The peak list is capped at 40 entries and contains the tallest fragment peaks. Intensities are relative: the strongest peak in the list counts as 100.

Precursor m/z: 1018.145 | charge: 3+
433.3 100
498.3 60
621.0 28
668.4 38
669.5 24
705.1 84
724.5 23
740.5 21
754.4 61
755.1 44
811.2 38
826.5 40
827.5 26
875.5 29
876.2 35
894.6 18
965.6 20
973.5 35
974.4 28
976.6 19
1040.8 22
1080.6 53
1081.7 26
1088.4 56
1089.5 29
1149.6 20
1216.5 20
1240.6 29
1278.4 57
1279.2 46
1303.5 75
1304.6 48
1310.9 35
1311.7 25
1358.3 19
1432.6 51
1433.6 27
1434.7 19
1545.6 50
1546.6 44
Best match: [+304.2054]-QPGHGIADC[+57.0215]PAVLESQDM[+15.9949]GTGIC[+57.0215]YR [99%]
Mods: an iTRAQ 8-plex tag on the N-terminus, carbamidomethylation on C9, oxidation on M18 and carbamidomethylation on C23; Molecular formula: C120[13C]7H202N37[15N]O43S3; From protein: Zinc finger CCHC domain-containing protein 9 (Zcchc9, Q5XII6); Neutral mass: 3051.413 Da
What each peak is: y3 at 498.3, y5 at 668.4, y7 at 826.5, y8 at 973.5, y9 at 1088.4, y10 at 1216.5, y11 at 1303.5, y12 at 1432.6, y13 at 1545.6, y24^2+ at 1310.9, b1 at 433.3, b4 at 724.5, b6 at 894.6, b7 at 965.6, b8 at 1080.6, b9 at 1240.6, b9^2+ at 621.0, b11^2+ at 705.1, b12^2+ at 754.4, b13^2+ at 811.2, b14^2+ at 875.5, b17^2+ at 1040.8, b22^2+ at 1278.4, b23^2+ at 1358.3, y7 13C at 827.5, b8 13C at 1081.7, y9 13C at 1089.5, y11 13C at 1304.6, y12 13C at 1433.6, y13 13C at 1546.6

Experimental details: Organism of origin: Rattus rattus. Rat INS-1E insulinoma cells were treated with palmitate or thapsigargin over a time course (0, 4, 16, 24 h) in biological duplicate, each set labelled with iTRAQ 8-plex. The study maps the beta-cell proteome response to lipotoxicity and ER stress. Experimental condition: material: INS-1E insulinoma cells; strain: INS-1E. Digestion enzyme: trypsin. MS instrument: LTQ Orbitrap Velos | fragmentation: CID. Low-resolution MS/MS; allow 0.5 m/z on fragment masses.